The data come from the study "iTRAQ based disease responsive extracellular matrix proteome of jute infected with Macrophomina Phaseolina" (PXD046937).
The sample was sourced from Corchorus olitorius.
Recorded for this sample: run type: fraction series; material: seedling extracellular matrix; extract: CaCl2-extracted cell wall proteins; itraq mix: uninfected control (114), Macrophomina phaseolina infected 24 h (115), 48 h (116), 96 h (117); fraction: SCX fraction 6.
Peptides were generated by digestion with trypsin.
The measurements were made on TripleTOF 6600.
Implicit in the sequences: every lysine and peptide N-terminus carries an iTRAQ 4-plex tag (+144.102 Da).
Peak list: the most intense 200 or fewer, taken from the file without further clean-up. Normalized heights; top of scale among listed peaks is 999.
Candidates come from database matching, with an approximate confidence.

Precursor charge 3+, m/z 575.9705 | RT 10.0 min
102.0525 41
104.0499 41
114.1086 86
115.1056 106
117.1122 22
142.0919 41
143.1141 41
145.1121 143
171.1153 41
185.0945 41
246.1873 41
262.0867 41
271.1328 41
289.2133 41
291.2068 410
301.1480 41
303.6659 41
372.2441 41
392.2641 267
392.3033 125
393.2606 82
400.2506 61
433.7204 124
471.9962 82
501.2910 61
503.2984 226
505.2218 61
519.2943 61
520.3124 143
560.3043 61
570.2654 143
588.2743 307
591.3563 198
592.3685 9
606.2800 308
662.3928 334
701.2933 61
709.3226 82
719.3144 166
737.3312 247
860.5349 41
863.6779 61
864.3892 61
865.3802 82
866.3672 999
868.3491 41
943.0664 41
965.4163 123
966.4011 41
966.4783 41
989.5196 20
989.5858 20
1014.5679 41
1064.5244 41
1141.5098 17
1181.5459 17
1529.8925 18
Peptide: ESGSTMEVVAAQTK
Confidence: very high
PTMs: only the fixed ones
Formula: C66[13C]6H124N18[15N]2O26S
Bond coverage: 10 of 13
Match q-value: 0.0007
Protein: Triosephosphate isomerase, cytosolic (COLO4_15051, A0A1R3JPR5)
Location: 136-149
Protein's organism: Corchorus olitorius
Precursor neutral mass: 1724.890 Da
Annotation:
m/z 866.3672: b7
m/z 291.2068: y1
m/z 662.3928: y5
m/z 606.2800: b5
m/z 588.2743: b5-18
m/z 392.2641: y2
m/z 737.3312: b6
m/z 503.2984: y3-17
m/z 591.3563: y4
m/z 719.3144: b6-18
m/z 145.1121: intact tag
m/z 520.3124: y3
m/z 965.4163: b8
m/z 115.1056: tag reporter
m/z 114.1086: tag reporter
m/z 393.2606: y2 isotope
m/z 709.3226: a6
m/z 505.2218: b4
m/z 143.1141: internal VA-28
m/z 102.0525: immonium E
m/z 104.0499: immonium M
m/z 171.1153: internal VA
m/z 301.1480: internal AQT
m/z 372.2441: y6-18^2+
m/z 860.5349: y7
m/z 1064.5244: b9
m/z 117.1122: tag reporter
m/z 989.5858: y8
m/z 592.3685: y4 isotope